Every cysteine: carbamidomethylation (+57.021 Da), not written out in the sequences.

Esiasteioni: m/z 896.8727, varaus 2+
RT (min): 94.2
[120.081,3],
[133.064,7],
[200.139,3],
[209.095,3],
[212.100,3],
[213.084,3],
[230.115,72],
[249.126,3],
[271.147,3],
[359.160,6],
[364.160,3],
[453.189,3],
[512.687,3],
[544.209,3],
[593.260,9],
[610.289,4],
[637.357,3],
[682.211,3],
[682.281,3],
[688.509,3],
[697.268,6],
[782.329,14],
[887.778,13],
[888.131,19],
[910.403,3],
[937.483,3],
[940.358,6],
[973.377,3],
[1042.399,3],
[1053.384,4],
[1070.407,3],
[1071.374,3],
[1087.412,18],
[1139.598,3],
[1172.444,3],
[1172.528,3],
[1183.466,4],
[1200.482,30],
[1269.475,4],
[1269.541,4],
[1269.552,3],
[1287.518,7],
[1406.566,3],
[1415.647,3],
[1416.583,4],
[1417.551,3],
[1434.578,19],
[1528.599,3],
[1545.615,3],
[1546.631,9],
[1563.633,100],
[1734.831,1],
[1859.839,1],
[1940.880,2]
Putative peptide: NSNHDENEFISFEPN
Confidence: near certain
Formula: C76H105N21O30
Calculated mass: 1791.7336 Da
Share of listed intensity explained: 70%
Cleavages seen: 7 of 14
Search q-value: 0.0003
Neutral mass: 1791.731 Da
Cleavage: one end was not made by the enzyme
Matched peaks: imm. F (120.08) | y2-NH3 (213.08) | y2 (230.12) | y3 (359.16) | b4 (453.19) | b9^2 (544.21) | y5 (593.26) | b13^2 (782.33) | b8 (940.36) | b9 (1087.41) | b10-NH3 (1183.47) | b10 (1200.48) | b11 (1287.52) | b12-H2O (1416.58) | b12-NH3 (1417.55) | b12 (1434.58) | b13-H2O (1545.62) | b13-NH3 (1546.63) | b13 (1563.63)

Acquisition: Source organism: Arabidopsis thaliana. The proteins underwent trypsin digestion. The mass spectrometer was TripleTOF 5600.